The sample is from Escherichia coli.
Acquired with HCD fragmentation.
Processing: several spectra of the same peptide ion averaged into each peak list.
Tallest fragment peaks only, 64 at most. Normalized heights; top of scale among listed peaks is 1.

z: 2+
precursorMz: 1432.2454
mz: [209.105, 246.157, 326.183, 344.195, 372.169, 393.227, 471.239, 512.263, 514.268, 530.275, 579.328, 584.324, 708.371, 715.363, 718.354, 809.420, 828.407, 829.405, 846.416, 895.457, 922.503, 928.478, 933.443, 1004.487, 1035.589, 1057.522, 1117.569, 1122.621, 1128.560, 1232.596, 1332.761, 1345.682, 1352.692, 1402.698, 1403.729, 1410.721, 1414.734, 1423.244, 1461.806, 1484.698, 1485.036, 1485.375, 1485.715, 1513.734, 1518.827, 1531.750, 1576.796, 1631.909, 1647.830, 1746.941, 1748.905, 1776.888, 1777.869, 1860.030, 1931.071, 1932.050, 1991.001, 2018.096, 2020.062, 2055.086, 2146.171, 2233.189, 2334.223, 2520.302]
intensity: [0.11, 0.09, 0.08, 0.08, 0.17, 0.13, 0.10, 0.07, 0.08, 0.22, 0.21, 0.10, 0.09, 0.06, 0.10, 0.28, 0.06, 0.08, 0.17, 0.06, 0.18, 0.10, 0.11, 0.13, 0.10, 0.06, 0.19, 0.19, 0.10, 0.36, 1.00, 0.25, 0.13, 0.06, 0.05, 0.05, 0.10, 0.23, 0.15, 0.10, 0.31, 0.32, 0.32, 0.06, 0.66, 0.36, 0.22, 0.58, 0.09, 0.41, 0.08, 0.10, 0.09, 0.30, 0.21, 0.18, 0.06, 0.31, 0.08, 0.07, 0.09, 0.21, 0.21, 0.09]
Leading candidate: GTGKWTSQSALDLGEPLSLITESVFAR
Conf.: 99%
Mods: none
Bond coverage: 20 of 26
Source protein: 6-phosphogluconate dehydrogenase, decarboxylating (gnd, P00350)
Protein positions: 261-287
Peak annotations: 246.157 y2, 326.183 b4-H2O, 344.195 b4, 393.227 y3, 512.263 b5-H2O, 530.275 b5, 579.328 y5, 708.371 y6, 718.354 b7, 809.420 y7, 828.407 b8-H2O, 846.416 b8, 922.503 y8, 933.443 b9, 1004.487 b10, 1035.589 y9, 1117.569 b11, 1122.621 y10, 1232.596 b12, 1332.761 y12, 1345.682 b13, 1402.698 b14, 1423.244 precursor-H2O++, 1461.806 y13, 1513.734 b15-H2O, 1518.827 y14, 1531.750 b15, 1631.909 y15, 1746.941 y16, 1860.030 y17, 1931.071 y18, 1932.050 y18 iso1, 2018.096 y19, 2055.086 b20, 2233.189 y21, 2334.223 y22, 2520.302 y23